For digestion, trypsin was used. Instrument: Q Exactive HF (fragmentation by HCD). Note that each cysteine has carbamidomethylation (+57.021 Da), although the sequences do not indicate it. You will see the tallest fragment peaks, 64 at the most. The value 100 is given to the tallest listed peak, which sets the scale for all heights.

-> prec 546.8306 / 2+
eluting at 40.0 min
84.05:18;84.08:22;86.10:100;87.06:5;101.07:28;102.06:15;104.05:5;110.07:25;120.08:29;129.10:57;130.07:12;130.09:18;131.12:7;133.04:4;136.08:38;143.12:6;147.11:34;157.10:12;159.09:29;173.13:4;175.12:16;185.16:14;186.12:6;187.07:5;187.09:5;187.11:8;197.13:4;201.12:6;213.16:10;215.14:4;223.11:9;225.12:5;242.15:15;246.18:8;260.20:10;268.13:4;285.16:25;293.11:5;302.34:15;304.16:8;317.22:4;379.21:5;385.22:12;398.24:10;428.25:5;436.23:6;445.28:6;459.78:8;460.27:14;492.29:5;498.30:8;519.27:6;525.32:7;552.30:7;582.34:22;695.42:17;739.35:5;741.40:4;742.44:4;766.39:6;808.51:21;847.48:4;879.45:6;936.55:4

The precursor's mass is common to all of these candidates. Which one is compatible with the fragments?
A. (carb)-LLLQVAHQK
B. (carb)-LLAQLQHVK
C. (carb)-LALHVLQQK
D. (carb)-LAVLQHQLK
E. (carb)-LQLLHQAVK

Chosen: E ((carb)-LQLLHQAVK). A count of matched b and y ions gives 4 for A, 5 for B, 3 for C, 5 for D and 12 for E.

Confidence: fairly confident
Peak identities: 84.05 [imm(Q-NH3)]; 84.08 [imm(K-NH3)]; 86.10 [imm(L/I)]; 101.07 [imm(Q)]; 110.07 [imm(H)]; 129.10 [a_1+]; 130.09 [y_1-NH3+]; 147.11 [y_1+]; 157.10 [b_1+]; 242.15 [int QL]; 246.18 [y_2+]; 268.13 [b_2-NH3+]; 285.16 [b_2+]; 317.22 [y_3+]; 379.21 [int LHQ]; 398.24 [b_3+]; 428.25 [y_4-NH3+]; 436.23 [int HQAV]; 445.28 [y_4+]; 460.27 [y_8-NH3++]; 492.29 [int QLLH]; 582.34 [y_5+]; 695.42 [y_6+]; 808.51 [y_7+]; 847.48 [b_7+]; 936.55 [y_8+]